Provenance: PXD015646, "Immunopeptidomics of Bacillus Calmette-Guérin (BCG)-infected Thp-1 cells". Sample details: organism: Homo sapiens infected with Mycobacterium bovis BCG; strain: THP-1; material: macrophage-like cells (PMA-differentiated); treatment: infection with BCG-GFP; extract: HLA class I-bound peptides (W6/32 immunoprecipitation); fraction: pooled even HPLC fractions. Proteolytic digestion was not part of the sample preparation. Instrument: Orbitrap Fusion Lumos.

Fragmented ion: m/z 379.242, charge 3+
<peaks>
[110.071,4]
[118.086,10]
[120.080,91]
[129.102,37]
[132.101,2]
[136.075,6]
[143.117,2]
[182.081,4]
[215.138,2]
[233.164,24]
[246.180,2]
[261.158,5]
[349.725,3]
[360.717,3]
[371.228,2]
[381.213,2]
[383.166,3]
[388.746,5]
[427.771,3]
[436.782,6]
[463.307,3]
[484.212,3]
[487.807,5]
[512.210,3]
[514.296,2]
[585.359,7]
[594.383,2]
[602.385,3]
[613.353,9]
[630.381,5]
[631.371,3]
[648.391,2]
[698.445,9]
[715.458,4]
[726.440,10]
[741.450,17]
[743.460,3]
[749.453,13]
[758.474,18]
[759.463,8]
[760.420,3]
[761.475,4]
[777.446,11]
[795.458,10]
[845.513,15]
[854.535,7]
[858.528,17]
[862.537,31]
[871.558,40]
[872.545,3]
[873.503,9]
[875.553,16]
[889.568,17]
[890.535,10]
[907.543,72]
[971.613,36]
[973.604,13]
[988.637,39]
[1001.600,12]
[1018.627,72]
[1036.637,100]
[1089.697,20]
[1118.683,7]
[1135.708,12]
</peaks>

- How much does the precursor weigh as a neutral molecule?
  1134.704 Da, from (m/z − 1.00728) × 3.

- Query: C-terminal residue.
  Valine (V)

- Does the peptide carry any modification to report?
  The answer is no.

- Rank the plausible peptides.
  FLFRRGLKV
Est. probability: 99%

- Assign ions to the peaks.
  118.09: y1 | 120.08: F immonium | 233.16: a2 | 246.18: y2 | 261.16: b2 | 360.72: b5++ | 749.45: a6 | 760.42: b6-NH3 | 777.45: b6 | 858.53: y7-NH3 | 862.54: a7 | 873.50: b7-NH3 | 875.55: y7 | 890.54: b7 | 971.61: y8-NH3 | 988.64: y8 | 1001.60: b8-NH3 | 1018.63: b8 | 1135.71: parent

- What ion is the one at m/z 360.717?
  The peak at m/z 360.717 is assigned to b5++, which represents the first 5 residues (FLFRR), charge 2+.

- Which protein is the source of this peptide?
  UAP56-interacting factor (FYTTD1, Q96QD9, Homo sapiens), residues 191 to 199.

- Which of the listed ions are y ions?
  y1, y2, y7 and y8.